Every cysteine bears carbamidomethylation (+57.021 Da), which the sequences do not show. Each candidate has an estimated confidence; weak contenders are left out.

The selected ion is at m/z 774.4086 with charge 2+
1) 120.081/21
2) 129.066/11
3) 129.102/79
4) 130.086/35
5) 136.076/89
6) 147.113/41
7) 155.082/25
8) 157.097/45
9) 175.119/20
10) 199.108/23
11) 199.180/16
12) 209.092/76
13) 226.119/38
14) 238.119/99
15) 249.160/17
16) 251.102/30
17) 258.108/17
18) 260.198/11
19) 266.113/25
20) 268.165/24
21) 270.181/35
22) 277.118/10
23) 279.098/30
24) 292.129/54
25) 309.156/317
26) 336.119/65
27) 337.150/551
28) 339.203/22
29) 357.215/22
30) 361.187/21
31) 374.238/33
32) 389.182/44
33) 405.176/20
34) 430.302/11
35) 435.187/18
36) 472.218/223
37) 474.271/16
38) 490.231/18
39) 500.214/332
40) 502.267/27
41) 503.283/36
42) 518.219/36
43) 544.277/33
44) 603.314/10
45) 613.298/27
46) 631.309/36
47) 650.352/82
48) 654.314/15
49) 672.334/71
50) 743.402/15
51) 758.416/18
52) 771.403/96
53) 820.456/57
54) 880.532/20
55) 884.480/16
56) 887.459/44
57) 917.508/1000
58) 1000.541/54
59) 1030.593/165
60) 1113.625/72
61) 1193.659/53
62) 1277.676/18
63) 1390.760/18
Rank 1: EPGAYLPGIFEQVK
Confidence: 0.99
Not ruled out: none in contention
PTMs: none
Formula: C73H110N16O21
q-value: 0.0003
Source protein: Major vault protein (NEMVEDRAFT_v1g238247, A7RH80)
Organism: Nematostella vectensis
Precursor neutral mass: 1546.803 Da
Stretches of unproven order: E1-A4, G8-I9, Q12-V13
Peak annotations:
120.081: imm. F
129.066: internal-GA
129.102: y1-H2O
130.086: y1-NH3
136.076: imm. Y
147.113: y1
155.082: internal-PG
199.108: a2
209.092: b2-H2O
226.119: internal-PGA
258.108: internal-EQ
266.113: b3-H2O
268.165: internal-LPG
277.118: internal-FE
292.129: internal-GAY
337.150: b4-H2O
357.215: y3-NH3
374.238: y3
389.182: internal-PGAY
405.176: internal-FEQ
490.231: a5
500.214: b5-H2O
502.267: internal-PGAYL
503.283: y4
518.219: b5
544.277: internal-PGIFE
603.314: a6
613.298: b6-H2O
631.309: b6
650.352: y5
672.334: internal-PGIFEQ
820.456: y7
917.508: y8
1030.593: y9
1193.659: y10

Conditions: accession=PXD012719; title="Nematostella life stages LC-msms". Origin (species): Nematostella vectensis. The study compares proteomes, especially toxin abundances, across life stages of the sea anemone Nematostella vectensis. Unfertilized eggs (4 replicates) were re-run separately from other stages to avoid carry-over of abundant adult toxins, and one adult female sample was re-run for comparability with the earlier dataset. The digesting enzyme was trypsin. MS used: Q Exactive. Processing: isotope clusters collapsed and converted to charge 1; other peaks left as measured.